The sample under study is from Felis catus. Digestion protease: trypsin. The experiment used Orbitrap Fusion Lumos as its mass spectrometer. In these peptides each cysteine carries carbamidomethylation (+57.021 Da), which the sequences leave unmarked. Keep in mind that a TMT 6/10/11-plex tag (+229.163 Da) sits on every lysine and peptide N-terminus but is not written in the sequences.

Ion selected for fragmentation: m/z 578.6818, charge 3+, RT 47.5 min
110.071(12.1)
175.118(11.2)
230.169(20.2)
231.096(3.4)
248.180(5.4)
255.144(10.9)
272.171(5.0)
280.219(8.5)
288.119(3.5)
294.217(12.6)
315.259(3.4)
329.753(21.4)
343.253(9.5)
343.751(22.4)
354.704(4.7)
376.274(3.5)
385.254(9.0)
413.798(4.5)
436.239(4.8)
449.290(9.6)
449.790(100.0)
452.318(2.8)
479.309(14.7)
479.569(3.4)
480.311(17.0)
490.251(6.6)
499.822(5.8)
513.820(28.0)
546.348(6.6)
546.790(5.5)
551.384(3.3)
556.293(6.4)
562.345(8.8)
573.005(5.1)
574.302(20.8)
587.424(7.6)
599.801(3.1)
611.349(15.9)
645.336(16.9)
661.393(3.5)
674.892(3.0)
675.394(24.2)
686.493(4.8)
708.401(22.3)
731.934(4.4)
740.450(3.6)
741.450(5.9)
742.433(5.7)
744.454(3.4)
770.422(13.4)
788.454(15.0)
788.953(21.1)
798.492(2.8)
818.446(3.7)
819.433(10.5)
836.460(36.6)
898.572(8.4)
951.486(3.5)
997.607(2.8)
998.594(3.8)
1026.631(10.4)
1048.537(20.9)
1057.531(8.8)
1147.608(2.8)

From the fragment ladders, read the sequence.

Precursor at m/z 578.6818 and 3+, hence neutral mass 1733.024 Da.

The y series goes from the C-terminus, and its starting value is water plus a proton (19.018):
y1 175.118: +156.100 = R
y2 272.171: +97.053 = P
y3 385.254: +113.083 = L/I
y5 611.349: +226.095 = a gap consistent with E + P
y6 708.401: +97.052 = P
y7 836.460: +128.059 = Q
y8 951.486: +115.026 = D
y9 1048.537: +97.051 = P
y10 1147.608: +99.071 = V
From the last y ion to the intact peptide (MH+): 586.42 = K(+229.16) with the terminal +229.16

Reading the b ions from the N-terminus, with a proton (1.007) as the start:
b1 587.424: +586.417 = K(+229.16) with the terminal +229.16
b2 686.493: +99.069 = V
b4 898.572: +212.079 = a gap consistent with D + P
b5 1026.631: +128.059 = Q

These steps get as far as KVPDQP{226.095}LPR, leaving the gaps open. Leu and Ile weigh the same, so both are written L.

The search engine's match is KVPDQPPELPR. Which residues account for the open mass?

226.095: PE, 226.095 by calculation
Total: 1733.024 Da calculated, 1733.024 Da from the precursor.

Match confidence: 99%
Ion assignments: 175.118: y1; 230.169: cleaved tag; 255.144: y2-NH3; 272.171: y2; 294.217: b1²⁺; 343.751: b2²⁺; 354.704: y6²⁺; 385.254: y3; 449.790: b4²⁺; 513.820: b5²⁺; 562.345: b6²⁺; 573.005: p-NH3³⁺; 574.302: y10²⁺; 587.424: b1; 611.349: y5; 675.394: b8²⁺; 686.493: b2; 708.401: y6; 731.934: b9²⁺; 818.446: y7-H2O; 819.433: y7-NH3; 836.460: y7; 898.572: b4; 951.486: y8; 1026.631: b5; 1048.537: y9; 1147.608: y10